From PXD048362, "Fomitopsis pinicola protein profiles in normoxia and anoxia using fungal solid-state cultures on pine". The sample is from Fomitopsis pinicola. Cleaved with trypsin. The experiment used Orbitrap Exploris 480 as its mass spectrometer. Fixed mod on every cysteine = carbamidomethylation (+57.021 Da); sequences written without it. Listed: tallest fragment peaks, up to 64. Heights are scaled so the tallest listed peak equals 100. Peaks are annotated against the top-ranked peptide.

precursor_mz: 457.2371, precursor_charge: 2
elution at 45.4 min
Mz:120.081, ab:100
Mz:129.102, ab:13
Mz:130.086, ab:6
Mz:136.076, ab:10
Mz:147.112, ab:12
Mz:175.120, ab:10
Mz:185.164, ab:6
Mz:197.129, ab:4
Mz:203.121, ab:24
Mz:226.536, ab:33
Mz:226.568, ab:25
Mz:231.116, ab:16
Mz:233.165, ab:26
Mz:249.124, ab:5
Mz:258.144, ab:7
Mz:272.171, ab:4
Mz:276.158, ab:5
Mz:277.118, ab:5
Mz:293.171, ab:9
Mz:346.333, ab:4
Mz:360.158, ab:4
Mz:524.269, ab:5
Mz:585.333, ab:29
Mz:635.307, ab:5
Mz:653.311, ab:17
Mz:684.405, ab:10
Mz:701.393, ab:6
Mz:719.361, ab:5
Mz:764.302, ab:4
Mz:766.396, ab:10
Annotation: 147.11 (y1); 276.16 (y2); 524.27 (y4); 653.31 (y5); 766.40 (y6); 129.10 (y1-18); 130.09 (y1-17); 258.14 (y2-18); 635.31 (y5-18); 233.17 (a2); 249.12 (internal-TF); 277.12 (internal-FE); 120.08 (imm F)
Top candidate: FLETFEK, 99%
Chemical formula: C44H64N8O13
Mass error: +0.4 ppm
Share of listed intensity explained: 51%
Cleavages seen: 5 of 6
Source protein: D-serine dehydratase (FOMPIDRAFT_1028122, S8EGY6)
Location: 157-163